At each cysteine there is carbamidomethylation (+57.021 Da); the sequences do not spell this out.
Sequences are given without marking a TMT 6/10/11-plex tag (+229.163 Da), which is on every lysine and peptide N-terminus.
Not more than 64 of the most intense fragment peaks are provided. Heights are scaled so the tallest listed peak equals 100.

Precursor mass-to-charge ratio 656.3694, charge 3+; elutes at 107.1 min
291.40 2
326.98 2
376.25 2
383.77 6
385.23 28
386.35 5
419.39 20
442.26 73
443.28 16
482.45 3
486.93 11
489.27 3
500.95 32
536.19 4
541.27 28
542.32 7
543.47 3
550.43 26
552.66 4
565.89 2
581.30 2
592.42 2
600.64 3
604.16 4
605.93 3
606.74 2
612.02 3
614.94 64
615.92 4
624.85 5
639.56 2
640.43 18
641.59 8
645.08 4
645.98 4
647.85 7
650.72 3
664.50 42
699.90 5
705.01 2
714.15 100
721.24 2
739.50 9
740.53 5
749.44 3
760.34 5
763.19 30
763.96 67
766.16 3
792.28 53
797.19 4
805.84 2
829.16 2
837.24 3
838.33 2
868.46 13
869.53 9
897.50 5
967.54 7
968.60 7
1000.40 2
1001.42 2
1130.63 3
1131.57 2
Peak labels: 385.23 = y3 +PLR, 442.26 = y4 +G, 640.43 = y6 +VV, 739.50 = y7 +V, 868.46 = y8 +E, 967.54 = y9 +V, 1130.63 = y10 +Y, 565.89 = y10++, 581.30 = b3 +VHD, 383.77 = b5++ +AN, 419.39 = b6++ +A, 1000.40 = b7 +Y, 500.95 = b7++, 550.43 = b8++ +V, 614.94 = b9++ +E, 664.50 = b10++ +V, 714.15 = b11++ +V, 763.19 = b12++ +V, 792.28 = b13++ +G, 749.44 = b5-NH3, 541.27 = y5 or b8-H2O++, 386.35 = y3 isotope, 443.28 = y4 isotope, 641.59 = y6 isotope, 740.53 = y7 isotope, 1131.57 = y10 isotope
Rank 1: VHDANAYVEVVVGPLR
Probability correct: 0.99
Elemental formula: C86[13C]4H144N23[15N]O25
Calculated monoisotopic mass: 1966.0839 Da
Mass error: +1.3 ppm
Bonds covered: 10 of 15
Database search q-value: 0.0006
Protein match: Uncharacterized protein (PAPYR_7248, A0ABQ8UJ65)
Position in protein: 441-456

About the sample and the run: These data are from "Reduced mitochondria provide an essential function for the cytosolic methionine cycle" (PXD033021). The sample analysed here came from Paratrimastix pyriformis. Sample conditions: material: cells; tmt channels: differential centrifugation subcellular fractions (LOPIT). Proteins were proteolysed with trypsin. These are CID spectra acquired on Orbitrap Fusion. Fragment masses are of low resolution, good to about 0.5 m/z.